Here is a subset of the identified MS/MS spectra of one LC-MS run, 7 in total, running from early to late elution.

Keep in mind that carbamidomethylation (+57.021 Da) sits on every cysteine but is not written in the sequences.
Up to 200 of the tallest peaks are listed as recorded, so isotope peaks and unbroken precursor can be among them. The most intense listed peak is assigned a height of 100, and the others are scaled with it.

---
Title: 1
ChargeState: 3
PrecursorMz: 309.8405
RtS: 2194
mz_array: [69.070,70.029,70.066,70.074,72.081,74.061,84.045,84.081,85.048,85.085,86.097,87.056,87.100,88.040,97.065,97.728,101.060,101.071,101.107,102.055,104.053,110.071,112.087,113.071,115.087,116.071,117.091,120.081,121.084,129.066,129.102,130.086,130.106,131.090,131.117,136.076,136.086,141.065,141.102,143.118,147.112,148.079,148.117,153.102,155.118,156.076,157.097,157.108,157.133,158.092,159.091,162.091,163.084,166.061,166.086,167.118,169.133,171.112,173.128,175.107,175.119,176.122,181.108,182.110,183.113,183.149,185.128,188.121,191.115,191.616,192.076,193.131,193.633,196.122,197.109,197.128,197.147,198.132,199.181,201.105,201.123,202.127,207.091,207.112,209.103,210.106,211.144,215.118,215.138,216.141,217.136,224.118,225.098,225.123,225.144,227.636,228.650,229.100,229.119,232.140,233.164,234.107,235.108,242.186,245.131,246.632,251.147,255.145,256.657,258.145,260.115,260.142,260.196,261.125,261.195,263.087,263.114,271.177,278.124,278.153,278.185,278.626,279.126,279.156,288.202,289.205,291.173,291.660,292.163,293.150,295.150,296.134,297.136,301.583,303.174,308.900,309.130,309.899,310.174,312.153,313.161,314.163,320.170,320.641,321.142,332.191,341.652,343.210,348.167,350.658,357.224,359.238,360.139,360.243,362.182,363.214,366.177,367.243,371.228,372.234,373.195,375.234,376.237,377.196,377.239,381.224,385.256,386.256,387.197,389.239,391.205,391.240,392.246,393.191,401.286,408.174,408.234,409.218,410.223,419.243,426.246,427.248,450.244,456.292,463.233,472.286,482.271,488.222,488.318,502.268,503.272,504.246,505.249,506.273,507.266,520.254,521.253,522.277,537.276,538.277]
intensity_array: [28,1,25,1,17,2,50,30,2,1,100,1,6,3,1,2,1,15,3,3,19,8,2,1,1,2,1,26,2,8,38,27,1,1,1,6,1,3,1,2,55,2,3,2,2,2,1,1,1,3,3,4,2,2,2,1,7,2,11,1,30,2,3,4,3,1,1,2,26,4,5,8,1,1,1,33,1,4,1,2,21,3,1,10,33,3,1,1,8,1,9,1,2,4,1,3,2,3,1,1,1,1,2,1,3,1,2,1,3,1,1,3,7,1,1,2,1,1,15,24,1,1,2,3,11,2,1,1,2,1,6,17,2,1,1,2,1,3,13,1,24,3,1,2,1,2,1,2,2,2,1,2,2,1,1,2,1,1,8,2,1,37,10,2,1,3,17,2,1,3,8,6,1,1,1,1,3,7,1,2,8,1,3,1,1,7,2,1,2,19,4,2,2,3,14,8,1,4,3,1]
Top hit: AHSIQIMK
Match confidence: 99%
Chemical formula: C40H70N12O11S
Calculated mass: 926.5008 Da
Precursor error: -1.2 ppm
Bond coverage: 6 of 7
What each peak is:
  74.061 y1^2
  84.045 imm(Q-17)
  84.081 imm(K-17)
  85.048 imm(Q-17)+i
  85.085 imm(K-17)+i
  86.097 imm(L/I)
  87.100 imm(L/I)+i
  101.071 imm(Q)
  101.107 imm(K)
  104.053 imm(M)
  110.071 imm(H)
  129.102 y1-18
  130.086 y1-17
  130.106 y1-18+i
  131.090 y1-17+i
  147.112 y1
  148.117 y1+i
  181.108 a2
  196.122 y3^2
  209.103 b2
  210.106 b2+i
  260.142 y2-18
  261.125 y2-17
  278.124 b3-18
  278.153 y2
  296.134 b3
  297.136 b3+i
  381.224 a4
  391.205 b7^2
  391.240 y3
  392.246 y3+i
  409.218 b4
  410.223 b4+i
  502.268 y4-17
  503.272 y4-17+i
  520.254 b5-17
  521.253 b5-17+i
  537.276 b5
  538.277 b5+i

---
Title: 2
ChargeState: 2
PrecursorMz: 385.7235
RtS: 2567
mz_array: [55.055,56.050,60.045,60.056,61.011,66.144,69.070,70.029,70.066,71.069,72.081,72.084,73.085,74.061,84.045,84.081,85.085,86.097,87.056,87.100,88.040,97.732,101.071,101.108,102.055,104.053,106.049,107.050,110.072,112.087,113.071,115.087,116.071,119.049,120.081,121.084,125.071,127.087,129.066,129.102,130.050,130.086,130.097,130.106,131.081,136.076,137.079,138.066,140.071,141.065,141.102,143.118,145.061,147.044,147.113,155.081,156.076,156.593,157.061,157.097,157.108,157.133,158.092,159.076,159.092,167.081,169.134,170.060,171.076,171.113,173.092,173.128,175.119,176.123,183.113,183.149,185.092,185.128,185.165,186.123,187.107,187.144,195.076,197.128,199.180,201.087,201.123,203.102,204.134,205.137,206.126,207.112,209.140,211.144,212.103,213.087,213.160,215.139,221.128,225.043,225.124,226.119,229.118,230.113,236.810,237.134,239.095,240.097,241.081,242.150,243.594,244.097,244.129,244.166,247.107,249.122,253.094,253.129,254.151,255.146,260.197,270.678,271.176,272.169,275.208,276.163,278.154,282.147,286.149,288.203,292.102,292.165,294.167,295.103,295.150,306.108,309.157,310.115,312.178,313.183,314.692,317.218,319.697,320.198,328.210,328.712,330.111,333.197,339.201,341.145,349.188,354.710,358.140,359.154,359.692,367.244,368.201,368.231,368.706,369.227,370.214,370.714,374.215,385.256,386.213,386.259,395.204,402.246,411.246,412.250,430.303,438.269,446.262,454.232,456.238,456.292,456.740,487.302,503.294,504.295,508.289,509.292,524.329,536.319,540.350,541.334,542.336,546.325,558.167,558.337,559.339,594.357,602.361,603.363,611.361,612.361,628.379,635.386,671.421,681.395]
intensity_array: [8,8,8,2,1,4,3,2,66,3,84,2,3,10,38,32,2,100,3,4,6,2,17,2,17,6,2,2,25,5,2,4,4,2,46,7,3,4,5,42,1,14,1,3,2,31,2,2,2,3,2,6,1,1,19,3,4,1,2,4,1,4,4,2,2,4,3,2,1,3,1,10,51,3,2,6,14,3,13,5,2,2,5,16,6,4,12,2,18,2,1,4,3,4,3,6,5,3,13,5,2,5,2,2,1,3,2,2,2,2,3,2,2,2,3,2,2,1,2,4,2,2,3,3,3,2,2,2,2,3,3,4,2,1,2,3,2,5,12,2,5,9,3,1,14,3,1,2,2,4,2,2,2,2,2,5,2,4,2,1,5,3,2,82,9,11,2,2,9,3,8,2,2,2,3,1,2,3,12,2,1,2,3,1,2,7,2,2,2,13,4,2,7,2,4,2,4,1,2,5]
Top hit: DPQLLGK
Match confidence: 98%
Chemical formula: C34H59N9O11
Calculated mass: 769.4334 Da
Precursor error: -1.2 ppm
Bond coverage: 6 of 6
What each peak is:
  70.066 imm(P)
  71.069 imm(P)+i
  84.045 imm(Q-17)
  84.081 imm(K-17)
  85.085 imm(K-17)+i
  86.097 imm(L/I)
  87.100 imm(L/I)+i
  88.040 a1
  101.071 imm(Q)
  101.108 imm(K)
  129.102 y1-18
  130.086 y1-17
  147.113 y1
  185.092 a2
  186.123 y2-18
  187.107 y2-17
  195.076 b2-18
  204.134 y2
  205.137 y2+i
  213.087 b2
  317.218 y3
  319.697 y6-17^2
  320.198 y6-17^2+i
  328.210 y6^2
  328.712 y6^2+i
  339.201 internal PQL
  341.145 b3
  430.303 y4
  454.232 b4
  541.334 y5-17
  542.336 y5-17+i
Another precursor seems to contribute: VLALQAR, 2+, precursor 385.75. Ions: y1 175.119, b2 213.160, y3 374.215, y4 487.302, y5 558.337, y6 671.421

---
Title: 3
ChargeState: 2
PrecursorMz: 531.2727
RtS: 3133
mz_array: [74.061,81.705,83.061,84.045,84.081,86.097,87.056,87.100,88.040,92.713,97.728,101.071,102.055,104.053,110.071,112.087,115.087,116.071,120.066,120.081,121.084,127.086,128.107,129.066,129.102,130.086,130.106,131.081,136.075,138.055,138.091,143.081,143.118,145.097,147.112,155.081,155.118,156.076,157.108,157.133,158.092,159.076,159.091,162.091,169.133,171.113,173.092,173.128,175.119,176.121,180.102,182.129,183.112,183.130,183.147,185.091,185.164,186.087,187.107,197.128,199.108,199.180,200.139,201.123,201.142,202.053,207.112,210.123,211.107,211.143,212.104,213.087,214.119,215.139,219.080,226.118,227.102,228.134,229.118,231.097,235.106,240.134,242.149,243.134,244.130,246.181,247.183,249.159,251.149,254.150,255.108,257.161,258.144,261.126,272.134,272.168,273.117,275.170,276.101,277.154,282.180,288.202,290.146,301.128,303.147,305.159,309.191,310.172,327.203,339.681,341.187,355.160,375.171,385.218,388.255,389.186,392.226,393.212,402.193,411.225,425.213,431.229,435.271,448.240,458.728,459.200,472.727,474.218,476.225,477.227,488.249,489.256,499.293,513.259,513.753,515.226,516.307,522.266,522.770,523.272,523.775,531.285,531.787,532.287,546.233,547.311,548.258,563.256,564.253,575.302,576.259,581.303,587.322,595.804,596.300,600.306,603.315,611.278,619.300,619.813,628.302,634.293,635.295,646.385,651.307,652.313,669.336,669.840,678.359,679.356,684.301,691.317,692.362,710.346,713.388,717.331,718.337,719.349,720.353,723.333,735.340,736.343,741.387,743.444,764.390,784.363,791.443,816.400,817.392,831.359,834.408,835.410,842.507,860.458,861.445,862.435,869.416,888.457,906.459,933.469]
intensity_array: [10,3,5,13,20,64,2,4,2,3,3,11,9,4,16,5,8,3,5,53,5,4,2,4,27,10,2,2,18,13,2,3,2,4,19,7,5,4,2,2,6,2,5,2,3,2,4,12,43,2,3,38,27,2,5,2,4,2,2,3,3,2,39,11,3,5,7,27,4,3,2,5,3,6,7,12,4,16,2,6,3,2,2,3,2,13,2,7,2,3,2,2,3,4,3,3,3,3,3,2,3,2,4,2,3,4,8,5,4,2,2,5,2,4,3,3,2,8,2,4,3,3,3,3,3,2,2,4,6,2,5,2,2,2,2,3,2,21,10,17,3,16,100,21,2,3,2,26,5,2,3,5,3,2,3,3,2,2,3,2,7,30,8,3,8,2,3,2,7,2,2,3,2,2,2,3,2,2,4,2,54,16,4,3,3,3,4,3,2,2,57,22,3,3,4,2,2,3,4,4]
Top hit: QVVTASWDR
Match confidence: 99%
Chemical formula: C46H72N14O15
Calculated mass: 1060.5302 Da
Precursor error: +0.6 ppm
Bond coverage: 8 of 8
What each peak is:
  74.061 imm(T)
  84.045 imm(Q-17)
  88.040 imm(D)
  101.071 a1
  112.087 imm(R-17)
  157.108 y1-18
  158.092 y1-17
  159.091 imm(W)
  175.119 y1
  176.121 y1+i
  200.139 a2
  201.142 a2+i
  210.123 b2-18
  211.107 b2-17
  228.134 b2
  272.134 y2-18
  273.117 y2-17
  290.146 y2
  309.191 b3-18
  310.172 b3-17
  327.203 b3
  411.225 b4-17
  458.728 y8-17^2
  459.200 y3-17
  476.225 y3
  477.227 y3+i
  522.266 p-18^2
  522.770 p-18^2+i
  546.233 y4-17
  563.256 y4
  634.293 y5
  635.295 y5+i
  717.331 y6-18
  718.337 y6-18+i
  735.340 y6
  736.343 y6+i
  816.400 y7-18
  834.408 y7
  835.410 y7+i
  869.416 b8-18
  933.469 y8

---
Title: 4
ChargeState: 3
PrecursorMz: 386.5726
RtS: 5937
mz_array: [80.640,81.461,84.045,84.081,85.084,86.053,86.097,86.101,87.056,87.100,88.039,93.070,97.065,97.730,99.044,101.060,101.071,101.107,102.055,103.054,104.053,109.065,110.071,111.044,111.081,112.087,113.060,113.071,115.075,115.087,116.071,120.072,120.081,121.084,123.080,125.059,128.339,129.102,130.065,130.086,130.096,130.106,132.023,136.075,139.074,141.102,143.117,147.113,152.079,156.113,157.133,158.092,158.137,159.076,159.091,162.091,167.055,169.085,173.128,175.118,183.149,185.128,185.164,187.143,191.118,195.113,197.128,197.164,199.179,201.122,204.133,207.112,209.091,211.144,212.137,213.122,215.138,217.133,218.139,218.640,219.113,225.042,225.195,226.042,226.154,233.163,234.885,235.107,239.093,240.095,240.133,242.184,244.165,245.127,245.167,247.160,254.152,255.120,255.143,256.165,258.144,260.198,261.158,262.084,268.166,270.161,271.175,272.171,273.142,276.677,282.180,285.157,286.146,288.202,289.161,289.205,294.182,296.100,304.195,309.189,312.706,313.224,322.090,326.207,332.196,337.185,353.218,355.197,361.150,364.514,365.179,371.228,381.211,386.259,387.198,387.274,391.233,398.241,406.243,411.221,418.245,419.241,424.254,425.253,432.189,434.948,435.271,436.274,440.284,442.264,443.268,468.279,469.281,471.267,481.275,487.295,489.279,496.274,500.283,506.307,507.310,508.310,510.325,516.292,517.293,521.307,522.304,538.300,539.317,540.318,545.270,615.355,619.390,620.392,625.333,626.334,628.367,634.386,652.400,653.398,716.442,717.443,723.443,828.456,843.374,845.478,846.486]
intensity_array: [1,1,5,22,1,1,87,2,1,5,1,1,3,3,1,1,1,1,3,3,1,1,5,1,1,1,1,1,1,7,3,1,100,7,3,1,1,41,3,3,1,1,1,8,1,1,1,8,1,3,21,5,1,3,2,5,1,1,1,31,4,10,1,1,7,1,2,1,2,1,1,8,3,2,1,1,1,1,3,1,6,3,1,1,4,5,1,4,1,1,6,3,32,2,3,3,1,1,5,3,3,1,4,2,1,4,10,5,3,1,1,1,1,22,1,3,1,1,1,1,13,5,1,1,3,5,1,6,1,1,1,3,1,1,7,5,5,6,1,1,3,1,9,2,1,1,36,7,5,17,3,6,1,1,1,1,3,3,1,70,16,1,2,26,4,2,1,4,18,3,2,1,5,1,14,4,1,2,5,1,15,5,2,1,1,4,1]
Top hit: ALKEPLAFLR
Match confidence: 99%
Chemical formula: C55H92N14O13
Calculated mass: 1156.6968 Da
Precursor error: -0.7 ppm
Bond coverage: 8 of 9
What each peak is:
  84.045 imm(E-18)
  84.081 imm(K-17)
  85.084 imm(K-17)+i
  86.097 imm(L/I)
  87.100 imm(L/I)+i
  101.107 imm(K)
  102.055 imm(E)
  112.087 imm(R-17)
  120.081 imm(F)
  121.084 imm(F)+i
  157.133 a2
  158.092 y1-17
  158.137 a2+i
  175.118 y1
  183.149 internal PL-28
  185.128 b2
  191.118 internal AF-28
  211.144 internal PL
  213.122 b4-17^2
  218.139 y3^2
  218.640 y3^2+i
  219.113 internal AF
  240.133 internal KE-18
  242.184 internal LK
  258.144 internal KE
  261.158 b5-18^2
  270.161 b5^2
  271.175 y2-17
  282.180 internal PLA
  288.202 y2
  289.205 y2+i
  313.224 b3
  332.196 internal LAF
  337.185 internal KEP-18
  353.218 b7-18^2
  355.197 internal KEP
  371.228 internal LKE
  411.221 internal EPLA
  418.245 y3-17
  424.254 b4-18
  435.271 y3
  436.274 y3+i
  442.264 b4
  443.268 b4+i
  468.279 internal LKEP
  469.281 internal LKEP+i
  487.295 y8^2
  489.279 y4-17
  506.307 y4
  507.310 y4+i
  508.310 y4+2i
  521.307 b5-18
  539.317 b5
  540.318 b5+i
  619.390 y5
  620.392 y5+i
  634.386 b6-18
  652.400 b6
  716.442 y6
  717.443 y6+i
  723.443 b7
  828.456 y7-17
  845.478 y7
  846.486 y7+i

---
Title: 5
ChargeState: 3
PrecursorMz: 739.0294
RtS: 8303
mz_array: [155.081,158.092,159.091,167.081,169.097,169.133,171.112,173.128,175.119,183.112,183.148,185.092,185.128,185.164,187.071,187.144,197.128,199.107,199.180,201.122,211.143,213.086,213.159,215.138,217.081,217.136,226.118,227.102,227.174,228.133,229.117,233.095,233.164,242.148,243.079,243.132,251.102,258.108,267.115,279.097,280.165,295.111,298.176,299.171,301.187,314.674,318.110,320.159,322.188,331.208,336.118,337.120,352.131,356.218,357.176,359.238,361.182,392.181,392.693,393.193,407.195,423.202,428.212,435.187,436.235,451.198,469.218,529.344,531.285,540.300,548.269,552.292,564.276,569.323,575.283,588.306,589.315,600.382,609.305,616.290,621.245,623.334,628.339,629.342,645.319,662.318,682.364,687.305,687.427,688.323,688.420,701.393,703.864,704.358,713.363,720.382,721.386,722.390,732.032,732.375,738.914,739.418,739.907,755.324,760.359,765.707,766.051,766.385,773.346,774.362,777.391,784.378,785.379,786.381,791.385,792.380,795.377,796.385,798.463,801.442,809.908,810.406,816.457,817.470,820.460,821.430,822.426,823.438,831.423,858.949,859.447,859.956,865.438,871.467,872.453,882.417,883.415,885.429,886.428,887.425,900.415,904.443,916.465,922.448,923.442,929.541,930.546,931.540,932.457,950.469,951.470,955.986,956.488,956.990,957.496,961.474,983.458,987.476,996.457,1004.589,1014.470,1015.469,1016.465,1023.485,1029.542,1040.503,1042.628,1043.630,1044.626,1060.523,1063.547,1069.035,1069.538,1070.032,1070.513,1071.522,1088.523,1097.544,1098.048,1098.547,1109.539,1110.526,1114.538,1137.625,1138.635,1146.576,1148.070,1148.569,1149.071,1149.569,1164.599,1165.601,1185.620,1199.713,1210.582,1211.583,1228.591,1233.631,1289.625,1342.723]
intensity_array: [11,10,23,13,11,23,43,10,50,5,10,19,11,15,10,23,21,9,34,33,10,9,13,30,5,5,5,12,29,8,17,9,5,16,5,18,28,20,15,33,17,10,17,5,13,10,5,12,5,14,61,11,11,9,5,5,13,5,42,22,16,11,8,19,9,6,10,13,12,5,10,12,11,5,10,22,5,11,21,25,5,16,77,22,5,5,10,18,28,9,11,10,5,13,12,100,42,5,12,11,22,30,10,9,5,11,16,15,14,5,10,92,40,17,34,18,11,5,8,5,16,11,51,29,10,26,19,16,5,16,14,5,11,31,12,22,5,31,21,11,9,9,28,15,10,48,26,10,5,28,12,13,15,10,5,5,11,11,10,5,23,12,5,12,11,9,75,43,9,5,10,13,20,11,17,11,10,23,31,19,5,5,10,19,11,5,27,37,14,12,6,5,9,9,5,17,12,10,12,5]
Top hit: AVAGEFSEPVTLETPAFM(ox)FR
Match confidence: 99%
Chemical formula: C101H151N23O31S
Calculated mass: 2214.0667 Da
Precursor error: -0.2 ppm
Bond coverage: 15 of 19
What each peak is:
  158.092 y1-17
  171.112 b2
  175.119 y1
  242.148 b3
  299.171 b4
  322.188 y2
  392.693 y6^2
  393.193 y6^2+i
  428.212 b5
  469.218 y3
  552.292 y4-64
  564.276 y9^2
  575.283 b6
  616.290 y4
  662.318 b7
  703.864 y12-18^2
  704.358 y12-17^2
  720.382 y6-64
  721.386 y6-64+i
  722.390 y6-64+2i
  773.346 b8-18
  777.391 y13^2
  784.378 y6
  785.379 y6+i
  786.381 y6+2i
  821.430 y7-64
  822.426 y7-64+i
  885.429 y7
  886.428 y7+i
  887.425 y7+2i
  950.469 y8-64
  951.470 y8-64+i
  987.476 b10
  996.457 y8-18
  1014.470 y8
  1015.469 y8+i
  1016.465 y8+2i
  1060.523 a11
  1070.513 b11-18
  1071.522 b11-18+i
  1088.523 b11
  1109.539 y9-18
  1110.526 y9-17
  1164.599 y10-64
  1165.601 y10-64+i
  1210.582 y10-18
  1211.583 y10-17
  1228.591 y10
Another precursor seems to contribute: DYGVLLESAGIALR, 2+, precursor 738.91. Ions: b2 279.097, b3 336.118, y3 359.238, b4 435.187, y5 529.344, b5 548.269, y6 600.382, y8 816.457, y9 929.541, y10 1042.628

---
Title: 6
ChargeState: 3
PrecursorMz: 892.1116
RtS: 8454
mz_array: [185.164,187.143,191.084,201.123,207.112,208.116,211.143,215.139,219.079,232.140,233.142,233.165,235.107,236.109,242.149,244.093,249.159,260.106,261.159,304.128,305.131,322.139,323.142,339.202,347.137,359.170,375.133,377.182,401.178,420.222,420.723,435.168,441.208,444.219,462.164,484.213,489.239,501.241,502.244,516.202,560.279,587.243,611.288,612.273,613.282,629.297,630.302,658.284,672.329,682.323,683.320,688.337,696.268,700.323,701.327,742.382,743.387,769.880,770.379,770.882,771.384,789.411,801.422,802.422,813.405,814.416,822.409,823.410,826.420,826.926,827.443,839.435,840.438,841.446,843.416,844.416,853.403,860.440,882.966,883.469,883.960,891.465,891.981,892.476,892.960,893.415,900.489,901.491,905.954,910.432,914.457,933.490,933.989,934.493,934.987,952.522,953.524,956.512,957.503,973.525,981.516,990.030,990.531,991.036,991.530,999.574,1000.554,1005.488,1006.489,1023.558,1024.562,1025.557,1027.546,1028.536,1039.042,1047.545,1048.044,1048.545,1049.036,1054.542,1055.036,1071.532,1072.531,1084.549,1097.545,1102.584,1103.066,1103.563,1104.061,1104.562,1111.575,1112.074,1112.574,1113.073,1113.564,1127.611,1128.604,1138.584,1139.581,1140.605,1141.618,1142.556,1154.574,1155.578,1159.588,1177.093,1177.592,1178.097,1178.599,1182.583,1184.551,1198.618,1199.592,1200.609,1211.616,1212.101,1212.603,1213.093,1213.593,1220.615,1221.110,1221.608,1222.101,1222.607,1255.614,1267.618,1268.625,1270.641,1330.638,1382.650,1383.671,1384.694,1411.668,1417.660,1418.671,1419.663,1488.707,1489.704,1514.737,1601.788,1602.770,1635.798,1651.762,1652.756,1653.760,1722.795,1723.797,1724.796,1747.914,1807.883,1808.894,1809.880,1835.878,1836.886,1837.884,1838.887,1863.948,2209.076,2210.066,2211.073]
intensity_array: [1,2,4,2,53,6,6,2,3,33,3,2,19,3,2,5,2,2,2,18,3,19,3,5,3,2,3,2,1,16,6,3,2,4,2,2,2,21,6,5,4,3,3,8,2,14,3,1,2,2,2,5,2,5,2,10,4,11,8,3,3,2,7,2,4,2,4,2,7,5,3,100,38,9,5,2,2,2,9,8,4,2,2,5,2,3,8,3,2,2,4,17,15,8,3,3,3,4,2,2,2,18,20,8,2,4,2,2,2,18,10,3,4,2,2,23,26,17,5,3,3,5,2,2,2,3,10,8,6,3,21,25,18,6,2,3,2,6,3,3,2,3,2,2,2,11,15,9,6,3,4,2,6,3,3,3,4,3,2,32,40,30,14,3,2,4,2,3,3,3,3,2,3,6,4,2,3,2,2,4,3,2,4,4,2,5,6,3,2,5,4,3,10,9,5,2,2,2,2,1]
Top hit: SFSMQDLTLIRDEDALPLQGPDGR
Match confidence: 99%
Chemical formula: C114H184N32O40S
Calculated mass: 2673.3068 Da
Precursor error: +2.3 ppm
Bond coverage: 20 of 23
What each peak is:
  187.143 internal LT-28
  191.084 internal SM-28
  207.112 a2
  208.116 a2+i
  211.143 internal LP
  215.139 internal LT
  219.079 internal SM
  232.140 y2
  233.142 y2+i
  235.107 b2
  236.109 b2+i
  242.149 internal LQ
  244.093 internal QD
  260.106 internal MQ
  304.128 b3-18
  305.131 b3-18+i
  322.139 b3
  323.142 b3+i
  339.202 internal PLQ
  347.137 internal SMQ
  375.133 internal MQD
  401.178 internal RDE
  420.222 y8^2
  420.723 y8^2+i
  435.168 b4-18
  444.219 y4
  462.164 internal SMQD
  484.213 y5-17
  501.241 y5
  502.244 y5+i
  516.202 internal RDED
  611.288 y6-18
  612.273 y6-17
  629.297 y6
  630.302 y6+i
  696.268 b6
  742.382 y7
  743.387 y7+i
  769.880 y14^2
  770.379 y14^2+i
  770.882 y14^2+2i
  771.384 y14^2+3i
  822.409 y8-17
  823.410 y8-17+i
  826.420 y15^2
  826.926 y15^2+i
  839.435 y8
  840.438 y8+i
  841.446 y8+2i
  882.966 y16^2
  883.469 y16^2+i
  933.490 y17^2
  933.989 y17^2+i
  934.493 y17^2+2i
  934.987 y17^2+3i
  952.522 y9
  953.524 y9+i
  981.516 y18-17^2
  990.030 y18^2
  990.531 y18^2+i
  991.036 y18^2+2i
  991.530 y18^2+3i
  1023.558 y10
  1024.562 y10+i
  1025.557 y10+2i
  1047.545 y19^2
  1048.044 y19^2+i
  1048.545 y19^2+2i
  1103.066 y20-17^2
  1103.563 y20-17^2+i
  1104.061 y20-17^2+2i
  1104.562 y20-17^2+3i
  1111.575 y20^2
  1112.074 y20^2+i
  1112.574 y20^2+2i
  1113.073 y20^2+3i
  1138.584 y11
  1139.581 y11+i
  1177.093 y21^2
  1177.592 y21^2+i
  1178.097 y21^2+2i
  1178.599 y21^2+3i
  1212.101 y22-17^2
  1212.603 y22-17^2+i
  1220.615 y22^2
  1221.110 y22^2+i
  1221.608 y22^2+2i
  1222.101 y22^2+3i
  1267.618 y12
  1268.625 y12+i
  1382.650 y13
  1651.762 b14
  1652.756 b14+i
  1653.760 b14+2i
  1722.795 b15
  1723.797 b15+i
  1724.796 b15+2i
  1807.883 a16
  1808.894 a16+i
  1835.878 b16
  1836.886 b16+i
  1837.884 b16+2i
  1838.887 b16+3i

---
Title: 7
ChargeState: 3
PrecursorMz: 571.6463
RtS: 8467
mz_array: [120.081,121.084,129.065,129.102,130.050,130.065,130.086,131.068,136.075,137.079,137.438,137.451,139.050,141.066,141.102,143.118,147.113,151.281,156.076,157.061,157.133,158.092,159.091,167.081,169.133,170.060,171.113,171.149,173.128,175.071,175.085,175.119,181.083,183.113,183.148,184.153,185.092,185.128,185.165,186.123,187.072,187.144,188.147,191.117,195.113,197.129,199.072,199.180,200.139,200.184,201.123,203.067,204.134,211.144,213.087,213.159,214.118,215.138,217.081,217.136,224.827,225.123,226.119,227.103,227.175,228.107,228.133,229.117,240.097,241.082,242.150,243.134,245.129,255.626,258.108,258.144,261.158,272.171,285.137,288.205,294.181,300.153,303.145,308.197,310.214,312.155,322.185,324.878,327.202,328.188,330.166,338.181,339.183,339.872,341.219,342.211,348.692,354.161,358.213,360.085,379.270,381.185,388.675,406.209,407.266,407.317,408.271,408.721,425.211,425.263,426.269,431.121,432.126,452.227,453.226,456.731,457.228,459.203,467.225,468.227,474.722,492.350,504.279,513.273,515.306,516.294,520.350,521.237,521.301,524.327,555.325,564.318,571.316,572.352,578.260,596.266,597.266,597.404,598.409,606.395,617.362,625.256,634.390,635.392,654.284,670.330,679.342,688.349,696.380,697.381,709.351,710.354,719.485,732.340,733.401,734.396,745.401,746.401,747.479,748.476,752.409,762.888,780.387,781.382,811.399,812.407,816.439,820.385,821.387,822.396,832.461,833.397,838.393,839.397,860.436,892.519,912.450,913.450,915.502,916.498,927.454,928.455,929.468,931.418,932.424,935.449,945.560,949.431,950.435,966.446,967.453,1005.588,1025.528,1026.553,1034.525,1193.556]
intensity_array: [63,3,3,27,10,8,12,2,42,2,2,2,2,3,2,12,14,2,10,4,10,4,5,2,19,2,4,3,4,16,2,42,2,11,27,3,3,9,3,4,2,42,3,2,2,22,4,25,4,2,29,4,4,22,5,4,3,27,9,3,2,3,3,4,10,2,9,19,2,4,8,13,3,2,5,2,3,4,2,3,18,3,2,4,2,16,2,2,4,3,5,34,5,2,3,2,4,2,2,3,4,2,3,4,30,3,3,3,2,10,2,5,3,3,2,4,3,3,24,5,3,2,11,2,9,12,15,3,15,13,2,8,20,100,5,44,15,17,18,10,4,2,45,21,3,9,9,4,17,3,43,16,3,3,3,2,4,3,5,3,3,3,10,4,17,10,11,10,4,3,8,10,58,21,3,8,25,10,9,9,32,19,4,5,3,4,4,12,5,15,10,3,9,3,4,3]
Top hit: LPPVLNLQELEEYR
Match confidence: 99%
Chemical formula: C78H125N19O24
Calculated mass: 1711.9145 Da
Precursor error: +1.5 ppm
Bond coverage: 12 of 13
What each peak is:
  136.075 imm(Y)
  137.079 imm(Y)+i
  158.092 y1-17
  175.119 y1
  183.148 a2
  184.153 a2+i
  211.144 b2
  294.181 internal PPV
  308.197 b3
  310.214 internal PVL
  327.202 internal VLN
  338.181 y2
  339.183 y2+i
  341.219 internal LNL
  379.270 a4
  407.266 b4
  408.271 b4+i
  467.225 y3
  468.227 y3+i
  474.722 y7-18^2
  492.350 a5
  520.350 b5
  578.260 y4-18
  596.266 y4
  597.266 y4+i
  606.395 a6
  617.362 b6-17
  634.390 b6
  635.392 b6+i
  709.351 y5
  710.354 y5+i
  719.485 a7
  747.479 b7
  748.476 b7+i
  820.385 y6-18
  821.387 y6-18+i
  822.396 y6-18+2i
  838.393 y6
  839.397 y6+i
  949.431 y7-17
  950.435 y7-17+i
  966.446 y7
  967.453 y7+i

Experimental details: The biological material was derived from Mus musculus. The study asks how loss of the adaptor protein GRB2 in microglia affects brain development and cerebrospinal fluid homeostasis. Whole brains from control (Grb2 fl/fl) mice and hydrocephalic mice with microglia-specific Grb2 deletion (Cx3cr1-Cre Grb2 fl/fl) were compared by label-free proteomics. Recorded for this sample: material: whole brain; genotype: microglia-specific Grb2 knockout (Cx3cr1-Cre Grb2 fl/fl); health: hydrocephalus. Protease: trypsin. Spectra were acquired by HCD fragmentation; the instrument was Q Exactive Plus.